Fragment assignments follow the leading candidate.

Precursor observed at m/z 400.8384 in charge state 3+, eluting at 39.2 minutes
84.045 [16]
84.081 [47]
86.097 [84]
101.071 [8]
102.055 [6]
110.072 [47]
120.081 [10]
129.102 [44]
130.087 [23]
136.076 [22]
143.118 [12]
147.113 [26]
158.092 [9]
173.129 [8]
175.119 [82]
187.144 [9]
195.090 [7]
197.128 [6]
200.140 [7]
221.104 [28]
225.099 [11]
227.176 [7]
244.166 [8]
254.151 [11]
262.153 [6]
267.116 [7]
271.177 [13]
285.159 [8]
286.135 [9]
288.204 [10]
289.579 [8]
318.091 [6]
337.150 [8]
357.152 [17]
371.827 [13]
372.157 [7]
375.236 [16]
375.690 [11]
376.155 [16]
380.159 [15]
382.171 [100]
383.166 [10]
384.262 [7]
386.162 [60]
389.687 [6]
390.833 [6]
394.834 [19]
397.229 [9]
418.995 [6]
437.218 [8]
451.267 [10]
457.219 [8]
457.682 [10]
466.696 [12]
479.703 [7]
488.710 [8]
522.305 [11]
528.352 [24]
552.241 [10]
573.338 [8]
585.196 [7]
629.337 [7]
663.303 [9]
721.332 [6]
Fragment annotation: 175.119 (y1); 288.204 (y2); 451.267 (y3); 522.305 (y4); 488.710 (y8^2+); 371.827 (y9^3+); 225.099 (b2); 289.579 (b5^2+); 158.092 (y1-NH3); 271.177 (y2-NH3); 479.703 (y8-H2O^2+); 394.834 (precursor-H2O^3+); 84.045 (immonium E-H2O); 86.097 (immonium L/I); 102.055 (immonium E); 110.072 (immonium H); 136.076 (immonium Y)
Leading candidate: SHEGETAYIR + a calcium ion in place of two protons (+37.947 Da) (site open)
Match confidence: 90%
Alternatives: nothing close

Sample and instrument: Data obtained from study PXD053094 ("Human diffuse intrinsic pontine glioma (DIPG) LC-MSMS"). This one is from Homo sapiens. Recorded for this sample: material: anti-Flag immunoprecipitate from whole-cell lysate; extract: Flag affinity pull-down, SDS-PAGE gel bands. Enzyme: trypsin. MS instrument: Q Exactive HF | fragmentation: HCD.